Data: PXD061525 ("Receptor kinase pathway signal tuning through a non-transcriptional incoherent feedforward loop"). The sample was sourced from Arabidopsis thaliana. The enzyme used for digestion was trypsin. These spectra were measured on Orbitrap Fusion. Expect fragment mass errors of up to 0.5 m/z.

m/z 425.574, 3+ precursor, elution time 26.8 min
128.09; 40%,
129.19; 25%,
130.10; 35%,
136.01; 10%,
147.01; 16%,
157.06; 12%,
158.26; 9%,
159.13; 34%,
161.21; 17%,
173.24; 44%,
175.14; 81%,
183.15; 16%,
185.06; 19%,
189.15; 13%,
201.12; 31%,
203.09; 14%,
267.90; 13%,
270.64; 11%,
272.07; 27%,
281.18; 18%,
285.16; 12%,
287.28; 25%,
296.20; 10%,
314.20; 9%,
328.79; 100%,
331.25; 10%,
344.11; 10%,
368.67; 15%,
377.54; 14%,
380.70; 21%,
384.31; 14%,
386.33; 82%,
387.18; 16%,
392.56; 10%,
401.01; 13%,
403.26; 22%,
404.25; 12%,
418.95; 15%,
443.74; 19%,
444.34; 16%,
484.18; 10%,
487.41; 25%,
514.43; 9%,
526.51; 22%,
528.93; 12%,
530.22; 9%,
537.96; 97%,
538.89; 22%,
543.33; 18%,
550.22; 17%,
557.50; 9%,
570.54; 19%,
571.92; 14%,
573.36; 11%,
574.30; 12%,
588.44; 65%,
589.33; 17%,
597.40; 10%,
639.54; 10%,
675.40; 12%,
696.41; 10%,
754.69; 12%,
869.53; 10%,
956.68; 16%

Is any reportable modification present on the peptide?
No modification to report.

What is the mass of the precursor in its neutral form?
First m/z − 1.00728, then × 3: 1273.700 Da.

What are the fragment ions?
m/z 173.24: a2
m/z 175.14: y1
m/z 183.15: b2-H2O
m/z 201.12: b2
m/z 314.20: y2-NH3
m/z 328.79: y5 2+
m/z 331.25: y2
m/z 386.33: y6 2+
m/z 443.74: y7 2+
m/z 444.34: y3
m/z 487.41: y8 2+
m/z 537.96: y9 2+
m/z 543.33: y4
m/z 588.44: y10 2+

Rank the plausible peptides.
VTTSDDLVIRR 0.99

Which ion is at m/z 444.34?
You are looking at y3 at m/z 444.34, which corresponds to the last 3 residues (IRR), charge 1+.

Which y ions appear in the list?
y1, y2, y3, y4, y5, y6, y7, y8, y9 and y10.

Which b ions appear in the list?
b2.

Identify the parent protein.
Eukaryotic translation initiation factor 3 subunit D (At5g44320, Q9FKV6), residues 245 to 255; it is shared, with other genes numbering 1.